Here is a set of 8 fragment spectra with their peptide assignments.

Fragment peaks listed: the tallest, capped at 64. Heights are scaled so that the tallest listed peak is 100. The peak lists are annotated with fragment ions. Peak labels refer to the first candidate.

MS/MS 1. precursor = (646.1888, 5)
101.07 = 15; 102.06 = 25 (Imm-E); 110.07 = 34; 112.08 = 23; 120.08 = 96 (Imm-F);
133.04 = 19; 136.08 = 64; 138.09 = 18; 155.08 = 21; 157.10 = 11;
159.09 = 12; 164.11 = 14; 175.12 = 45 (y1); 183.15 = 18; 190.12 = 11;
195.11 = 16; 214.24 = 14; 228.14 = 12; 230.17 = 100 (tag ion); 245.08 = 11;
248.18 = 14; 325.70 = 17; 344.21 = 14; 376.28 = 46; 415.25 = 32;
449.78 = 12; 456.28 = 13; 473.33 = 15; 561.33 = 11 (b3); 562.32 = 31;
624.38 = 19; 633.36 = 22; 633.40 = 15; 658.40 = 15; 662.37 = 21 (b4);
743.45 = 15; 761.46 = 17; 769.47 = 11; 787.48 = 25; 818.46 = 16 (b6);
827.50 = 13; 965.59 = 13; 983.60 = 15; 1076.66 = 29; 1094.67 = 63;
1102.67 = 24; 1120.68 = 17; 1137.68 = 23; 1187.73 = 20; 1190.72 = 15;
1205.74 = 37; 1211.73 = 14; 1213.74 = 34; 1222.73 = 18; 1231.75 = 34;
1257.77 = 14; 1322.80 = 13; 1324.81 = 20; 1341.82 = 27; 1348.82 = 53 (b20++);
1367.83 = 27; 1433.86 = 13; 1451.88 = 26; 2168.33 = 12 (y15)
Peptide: [TMT6plex]-SPFTVGVAAPLDLSK[TMT6plex]IK[TMT6plex]LNGLENR
ID confidence: strong
Next best: none close
Chemical formula: C138[13C]12H251N34[15N]3O40
Explained intensity: 25%
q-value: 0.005

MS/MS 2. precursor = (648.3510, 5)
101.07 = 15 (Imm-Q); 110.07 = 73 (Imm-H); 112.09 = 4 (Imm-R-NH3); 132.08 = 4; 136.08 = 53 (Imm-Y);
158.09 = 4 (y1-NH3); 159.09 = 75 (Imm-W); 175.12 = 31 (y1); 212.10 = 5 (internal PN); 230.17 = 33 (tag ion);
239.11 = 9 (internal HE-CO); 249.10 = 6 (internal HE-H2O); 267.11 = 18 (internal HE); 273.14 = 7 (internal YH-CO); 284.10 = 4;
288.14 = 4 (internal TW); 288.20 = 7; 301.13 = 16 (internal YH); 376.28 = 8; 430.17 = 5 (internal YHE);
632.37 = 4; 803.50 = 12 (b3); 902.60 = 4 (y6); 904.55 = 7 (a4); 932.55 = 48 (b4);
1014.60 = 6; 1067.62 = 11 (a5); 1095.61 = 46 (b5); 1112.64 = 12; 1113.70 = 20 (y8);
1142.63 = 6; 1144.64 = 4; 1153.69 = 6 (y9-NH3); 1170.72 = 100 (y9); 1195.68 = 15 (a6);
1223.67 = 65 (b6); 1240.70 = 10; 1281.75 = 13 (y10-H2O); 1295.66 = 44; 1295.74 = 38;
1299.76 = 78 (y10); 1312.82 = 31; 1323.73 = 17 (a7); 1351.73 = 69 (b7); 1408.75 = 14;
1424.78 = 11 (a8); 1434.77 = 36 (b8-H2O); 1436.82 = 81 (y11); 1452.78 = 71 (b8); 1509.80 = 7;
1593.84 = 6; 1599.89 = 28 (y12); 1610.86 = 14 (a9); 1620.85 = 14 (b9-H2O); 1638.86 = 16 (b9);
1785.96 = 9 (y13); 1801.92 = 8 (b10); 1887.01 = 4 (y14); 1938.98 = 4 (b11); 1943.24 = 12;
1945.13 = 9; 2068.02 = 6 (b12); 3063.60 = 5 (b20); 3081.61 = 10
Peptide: [TMT6plex]-SK[TMT6plex]EEYQQTWYHEGPNSLK[TMT6plex]VAR
ID confidence: very strong
Next best: none close
Chemical formula: C137[13C]12H228N35[15N]3O42
Explained intensity: 83%
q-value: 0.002

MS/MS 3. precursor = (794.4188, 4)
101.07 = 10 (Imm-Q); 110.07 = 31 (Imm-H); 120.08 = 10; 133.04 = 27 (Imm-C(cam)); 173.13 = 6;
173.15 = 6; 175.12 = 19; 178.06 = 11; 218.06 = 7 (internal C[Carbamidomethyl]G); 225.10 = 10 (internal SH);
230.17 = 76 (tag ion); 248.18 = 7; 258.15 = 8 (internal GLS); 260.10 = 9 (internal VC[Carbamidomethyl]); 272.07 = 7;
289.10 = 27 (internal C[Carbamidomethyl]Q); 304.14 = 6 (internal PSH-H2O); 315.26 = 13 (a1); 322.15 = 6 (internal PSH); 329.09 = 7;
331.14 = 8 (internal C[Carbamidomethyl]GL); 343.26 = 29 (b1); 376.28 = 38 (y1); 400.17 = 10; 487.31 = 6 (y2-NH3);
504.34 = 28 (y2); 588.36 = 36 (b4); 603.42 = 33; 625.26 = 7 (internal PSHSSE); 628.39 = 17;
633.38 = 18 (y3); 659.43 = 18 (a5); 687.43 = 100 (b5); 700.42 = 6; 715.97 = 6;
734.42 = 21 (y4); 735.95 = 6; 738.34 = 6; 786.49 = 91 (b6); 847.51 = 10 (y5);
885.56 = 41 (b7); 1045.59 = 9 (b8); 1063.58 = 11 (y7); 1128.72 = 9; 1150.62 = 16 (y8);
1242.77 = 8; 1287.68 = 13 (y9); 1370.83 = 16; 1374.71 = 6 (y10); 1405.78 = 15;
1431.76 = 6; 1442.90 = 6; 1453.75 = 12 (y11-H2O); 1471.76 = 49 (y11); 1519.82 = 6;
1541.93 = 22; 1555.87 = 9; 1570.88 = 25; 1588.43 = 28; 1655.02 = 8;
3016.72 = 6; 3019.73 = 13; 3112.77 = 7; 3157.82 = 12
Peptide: [TMT6plex]-ITSGVVVC[Carbamidomethyl]QC[Carbamidomethyl]GLSIPSHSSELTEQK[TMT6plex]
ID confidence: very strong
Next best: none close
Chemical formula: C129[13C]8H230N34[15N]2O45S2
Explained intensity: 69%
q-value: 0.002

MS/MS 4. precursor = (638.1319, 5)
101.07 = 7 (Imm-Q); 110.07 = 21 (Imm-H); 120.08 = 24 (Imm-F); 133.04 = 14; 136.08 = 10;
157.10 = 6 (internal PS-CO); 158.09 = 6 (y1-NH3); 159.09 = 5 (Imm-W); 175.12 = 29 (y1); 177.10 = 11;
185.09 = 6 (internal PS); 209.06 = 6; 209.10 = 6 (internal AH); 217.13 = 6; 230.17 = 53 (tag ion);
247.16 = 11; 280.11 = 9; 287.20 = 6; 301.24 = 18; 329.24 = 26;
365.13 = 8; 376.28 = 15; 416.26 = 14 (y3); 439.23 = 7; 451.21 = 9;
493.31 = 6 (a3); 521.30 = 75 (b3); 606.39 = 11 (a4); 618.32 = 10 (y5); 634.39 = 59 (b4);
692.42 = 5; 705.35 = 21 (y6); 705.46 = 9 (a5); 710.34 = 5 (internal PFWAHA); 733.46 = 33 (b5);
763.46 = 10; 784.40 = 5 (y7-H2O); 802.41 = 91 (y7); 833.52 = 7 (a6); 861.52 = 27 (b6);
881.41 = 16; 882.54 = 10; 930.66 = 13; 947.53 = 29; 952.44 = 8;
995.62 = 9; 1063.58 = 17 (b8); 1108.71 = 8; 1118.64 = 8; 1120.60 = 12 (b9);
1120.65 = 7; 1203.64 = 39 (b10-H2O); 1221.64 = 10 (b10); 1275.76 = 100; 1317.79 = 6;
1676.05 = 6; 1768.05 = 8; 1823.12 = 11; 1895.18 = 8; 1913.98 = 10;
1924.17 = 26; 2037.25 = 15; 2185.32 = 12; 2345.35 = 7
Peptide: [TMT6plex]-GPHLVQSDGTVPFWAHAGNAIPSSDQIR
ID confidence: strong
Next best: none close
Chemical formula: C139[13C]4H217N40[15N]O42
Explained intensity: 56%
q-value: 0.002

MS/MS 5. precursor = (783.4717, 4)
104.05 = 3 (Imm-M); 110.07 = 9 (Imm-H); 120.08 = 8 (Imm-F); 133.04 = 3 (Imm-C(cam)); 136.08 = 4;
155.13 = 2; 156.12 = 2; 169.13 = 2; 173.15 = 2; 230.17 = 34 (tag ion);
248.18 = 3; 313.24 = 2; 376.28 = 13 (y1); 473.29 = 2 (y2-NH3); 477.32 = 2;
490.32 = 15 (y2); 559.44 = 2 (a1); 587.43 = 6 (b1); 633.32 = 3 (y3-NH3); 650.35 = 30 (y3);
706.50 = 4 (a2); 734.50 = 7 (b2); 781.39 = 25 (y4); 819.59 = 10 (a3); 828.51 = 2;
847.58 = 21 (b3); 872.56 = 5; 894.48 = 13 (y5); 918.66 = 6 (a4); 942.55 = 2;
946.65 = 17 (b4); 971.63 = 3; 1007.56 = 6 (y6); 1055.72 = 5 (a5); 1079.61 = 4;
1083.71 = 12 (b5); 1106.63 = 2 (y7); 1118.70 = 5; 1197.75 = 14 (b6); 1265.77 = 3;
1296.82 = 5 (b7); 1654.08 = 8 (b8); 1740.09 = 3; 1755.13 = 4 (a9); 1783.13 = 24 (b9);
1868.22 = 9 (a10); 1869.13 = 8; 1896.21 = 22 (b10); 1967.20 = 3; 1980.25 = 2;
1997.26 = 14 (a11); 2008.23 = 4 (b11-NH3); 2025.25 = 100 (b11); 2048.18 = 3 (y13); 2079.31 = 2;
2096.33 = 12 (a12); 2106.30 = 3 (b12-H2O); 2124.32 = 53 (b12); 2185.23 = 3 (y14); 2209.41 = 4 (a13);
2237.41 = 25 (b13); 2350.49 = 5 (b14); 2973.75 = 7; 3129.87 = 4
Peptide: [TMT6plex]-K[TMT6plex]FLVHNVK[TMT6plex]ELEVLLMC[Carbamidomethyl]NK[TMT6plex]
ID confidence: very strong
Next best: none close
Chemical formula: C132[13C]16H248N30[15N]4O34S2
Explained intensity: 89%
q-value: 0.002

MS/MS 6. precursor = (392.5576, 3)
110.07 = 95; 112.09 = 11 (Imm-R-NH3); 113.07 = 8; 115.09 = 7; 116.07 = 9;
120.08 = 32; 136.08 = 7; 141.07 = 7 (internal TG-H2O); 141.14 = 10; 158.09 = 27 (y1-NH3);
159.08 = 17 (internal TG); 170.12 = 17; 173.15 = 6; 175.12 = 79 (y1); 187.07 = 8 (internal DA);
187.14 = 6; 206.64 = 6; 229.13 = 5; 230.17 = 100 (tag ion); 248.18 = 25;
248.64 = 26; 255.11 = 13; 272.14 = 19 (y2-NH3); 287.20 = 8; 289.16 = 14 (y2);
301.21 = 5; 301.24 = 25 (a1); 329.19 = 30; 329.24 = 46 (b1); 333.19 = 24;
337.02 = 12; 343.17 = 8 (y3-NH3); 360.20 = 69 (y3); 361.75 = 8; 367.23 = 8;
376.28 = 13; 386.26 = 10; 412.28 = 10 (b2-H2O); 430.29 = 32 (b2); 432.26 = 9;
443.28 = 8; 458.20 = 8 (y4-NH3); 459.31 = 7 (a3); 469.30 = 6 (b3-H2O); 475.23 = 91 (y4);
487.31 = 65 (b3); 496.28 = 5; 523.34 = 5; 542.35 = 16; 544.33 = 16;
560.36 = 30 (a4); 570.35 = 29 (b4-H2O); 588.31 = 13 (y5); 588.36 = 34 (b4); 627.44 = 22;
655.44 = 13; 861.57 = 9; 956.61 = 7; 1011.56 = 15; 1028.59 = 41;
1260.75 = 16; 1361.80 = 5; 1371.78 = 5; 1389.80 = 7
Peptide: [TMT6plex]-VTGTLDANR
ID confidence: very strong
Next best: none close
Chemical formula: C46[13C]4H87N14[15N]O17
Explained intensity: 56%
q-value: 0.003

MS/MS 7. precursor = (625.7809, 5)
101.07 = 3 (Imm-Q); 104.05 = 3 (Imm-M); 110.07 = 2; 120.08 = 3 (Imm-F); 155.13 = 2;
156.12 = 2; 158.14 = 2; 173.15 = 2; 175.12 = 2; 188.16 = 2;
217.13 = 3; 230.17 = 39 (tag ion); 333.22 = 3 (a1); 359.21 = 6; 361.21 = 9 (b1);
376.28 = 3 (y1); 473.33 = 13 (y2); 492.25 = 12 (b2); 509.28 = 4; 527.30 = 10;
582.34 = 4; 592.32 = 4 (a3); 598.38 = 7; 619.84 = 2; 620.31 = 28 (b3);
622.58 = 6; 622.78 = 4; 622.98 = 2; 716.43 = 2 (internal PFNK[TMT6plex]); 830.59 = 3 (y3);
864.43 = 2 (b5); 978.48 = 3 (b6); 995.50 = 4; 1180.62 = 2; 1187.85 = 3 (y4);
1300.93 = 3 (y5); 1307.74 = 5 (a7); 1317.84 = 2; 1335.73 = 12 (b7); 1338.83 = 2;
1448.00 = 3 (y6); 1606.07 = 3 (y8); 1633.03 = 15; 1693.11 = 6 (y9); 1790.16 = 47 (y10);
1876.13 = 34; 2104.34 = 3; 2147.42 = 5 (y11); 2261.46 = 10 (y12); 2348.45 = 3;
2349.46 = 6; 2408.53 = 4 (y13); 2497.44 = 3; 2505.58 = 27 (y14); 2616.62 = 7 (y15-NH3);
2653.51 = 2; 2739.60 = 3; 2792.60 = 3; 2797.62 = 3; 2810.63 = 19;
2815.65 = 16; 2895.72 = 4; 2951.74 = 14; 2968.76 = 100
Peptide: [TMT6plex]-MMQPFNK[TMT6plex]PSGTFIK[TMT6plex]K[TMT6plex]PK[TMT6plex]
ID confidence: very strong
Next best: none close
Chemical formula: C131[13C]20H247N28[15N]5O32S2
Explained intensity: 47%
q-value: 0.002

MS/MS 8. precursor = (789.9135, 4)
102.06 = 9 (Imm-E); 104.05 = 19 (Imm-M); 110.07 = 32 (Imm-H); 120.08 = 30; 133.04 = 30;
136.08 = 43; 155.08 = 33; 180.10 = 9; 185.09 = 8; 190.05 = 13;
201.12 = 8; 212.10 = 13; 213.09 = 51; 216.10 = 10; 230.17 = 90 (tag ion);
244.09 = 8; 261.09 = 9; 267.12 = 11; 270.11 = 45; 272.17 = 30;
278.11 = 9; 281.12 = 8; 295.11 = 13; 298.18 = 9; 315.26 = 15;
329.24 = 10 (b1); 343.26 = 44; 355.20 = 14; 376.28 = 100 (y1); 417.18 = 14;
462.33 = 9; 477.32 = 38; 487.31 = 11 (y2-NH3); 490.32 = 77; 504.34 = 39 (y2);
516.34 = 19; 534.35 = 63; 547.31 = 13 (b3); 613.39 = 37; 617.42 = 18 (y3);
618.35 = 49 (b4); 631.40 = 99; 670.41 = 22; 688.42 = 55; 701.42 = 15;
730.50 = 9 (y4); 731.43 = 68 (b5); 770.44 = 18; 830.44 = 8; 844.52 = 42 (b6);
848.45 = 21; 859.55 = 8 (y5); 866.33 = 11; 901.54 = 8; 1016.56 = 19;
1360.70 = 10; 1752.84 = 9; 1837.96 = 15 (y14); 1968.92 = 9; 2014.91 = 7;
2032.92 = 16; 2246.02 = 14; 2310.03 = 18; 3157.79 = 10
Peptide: [TMT6plex]-VMSAILMENTPGSENHEDIELLQK[TMT6plex]
ID confidence: strong
Next best: none close
Chemical formula: C130[13C]8H228N32[15N]2O45S2
Explained intensity: 33%
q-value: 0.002

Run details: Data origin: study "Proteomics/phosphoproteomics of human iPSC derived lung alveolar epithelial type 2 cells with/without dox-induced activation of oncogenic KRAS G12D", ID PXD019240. Species sampled: Homo sapiens. Digestion of the proteins employed trypsin. Mass spectrometer: Q Exactive HF-X. The software merged each recognised isotope cluster into one peak at charge 1.